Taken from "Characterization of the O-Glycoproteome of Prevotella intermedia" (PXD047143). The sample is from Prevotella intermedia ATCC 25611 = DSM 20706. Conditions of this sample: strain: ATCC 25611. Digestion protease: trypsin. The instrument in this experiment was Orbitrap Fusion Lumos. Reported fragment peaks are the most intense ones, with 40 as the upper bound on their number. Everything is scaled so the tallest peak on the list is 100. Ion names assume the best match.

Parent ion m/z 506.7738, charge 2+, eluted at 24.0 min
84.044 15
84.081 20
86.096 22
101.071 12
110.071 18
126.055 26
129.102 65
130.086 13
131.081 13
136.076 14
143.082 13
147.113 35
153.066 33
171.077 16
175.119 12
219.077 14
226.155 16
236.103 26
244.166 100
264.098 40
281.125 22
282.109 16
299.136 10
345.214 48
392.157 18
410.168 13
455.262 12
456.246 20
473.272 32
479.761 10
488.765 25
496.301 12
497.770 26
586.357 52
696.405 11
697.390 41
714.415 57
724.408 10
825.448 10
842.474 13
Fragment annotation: y1 +K 147.113; y2 +P 244.166; y3 +T 345.214; y4 +Q 473.272; y5 +I 586.357; y6 +Q 714.415; y7 +Q 842.474; b1 +[+42.0106]-Q 171.077; b2 +Q 299.136; y1-H2O 129.102; y1-NH3 130.086; y2-H2O 226.155; y4-H2O 455.262; y4-NH3 456.246; y6-H2O 696.405; y6-NH3 697.390; y7-NH3 825.448; b2-H2O 281.125; b2-NH3 282.109; b3-NH3 410.168; a1 143.082; precursor-H2O++ 497.770; imm(Q-NH3) 84.044; imm(K-NH3) 84.081; imm(L/I) 86.096; imm(Q) 101.071
Peptide candidates: {"[+42.0106]-QQQIQTPK": 0.80}